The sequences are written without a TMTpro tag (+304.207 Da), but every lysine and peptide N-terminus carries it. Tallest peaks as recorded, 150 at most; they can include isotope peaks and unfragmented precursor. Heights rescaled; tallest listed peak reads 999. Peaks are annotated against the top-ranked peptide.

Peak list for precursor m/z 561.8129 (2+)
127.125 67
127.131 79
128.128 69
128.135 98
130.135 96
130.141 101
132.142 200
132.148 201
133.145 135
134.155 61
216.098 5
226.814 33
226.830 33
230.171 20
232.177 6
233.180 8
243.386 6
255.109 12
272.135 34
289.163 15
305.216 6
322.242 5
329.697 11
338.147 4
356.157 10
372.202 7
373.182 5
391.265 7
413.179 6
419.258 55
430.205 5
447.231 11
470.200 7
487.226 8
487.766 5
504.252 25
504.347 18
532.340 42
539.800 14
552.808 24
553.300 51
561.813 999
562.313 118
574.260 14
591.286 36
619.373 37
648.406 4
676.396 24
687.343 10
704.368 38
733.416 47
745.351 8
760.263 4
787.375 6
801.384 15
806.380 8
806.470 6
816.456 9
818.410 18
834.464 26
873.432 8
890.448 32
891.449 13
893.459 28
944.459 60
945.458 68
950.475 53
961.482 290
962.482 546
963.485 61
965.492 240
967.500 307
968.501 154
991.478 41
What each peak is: 289.163 = y2 +NR; 447.231 = y4 +GT; 504.252 = y5 +G; 591.286 = y6 +S; 704.368 = y7 +L; 419.258 = b1 +N; 532.340 = b2 +L; 619.373 = b3 +S; 676.396 = b4 +G; 733.416 = b5 +G; 834.464 = b6 +T; 272.135 = y2-NH3; 372.202 = y3-H2O; 373.182 = y3-NH3; 430.205 = y4-NH3; 487.226 = y5-NH3; 574.260 = y6-NH3; 687.343 = y7-NH3; 816.456 = b6-H2O; 391.265 = a1; 504.347 = a2; 806.470 = a6; 552.808 = precursor-H2O^2; 553.300 = precursor-NH3^2; 561.813 = precursor^2; 216.098 = int(GGT); 305.216 = whole tag; 127.125 = reporter ion; 127.131 = reporter ion; 128.128 = reporter ion; 128.135 = reporter ion; 130.135 = reporter ion; 130.141 = reporter ion; 132.142 = reporter ion; 132.148 = reporter ion; 133.145 = reporter ion; 134.155 = reporter ion; 562.313 = precursor^2 13C
Leading candidate: NLSGGTNR [very strong]
Modifications: only the fixed ones | Precursor mass error: -0.1 ppm | Backbone bonds with an ion: 6 of 7 | Source protein: DUF1585 domain-containing protein (Bd2532, Q6MK78) | Location: 208-215 | Measured neutral mass: 1121.611 Da

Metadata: Origin (species): Bdellovibrio bacteriovorus HD100. The sample: strain: HD100 and K-12 MG1655; material: cell pellet; genotype: wild type; medium: Ca/HEPES buffer. The peptides result from digestion with trypsin. The instrument in this experiment was Orbitrap Fusion Lumos.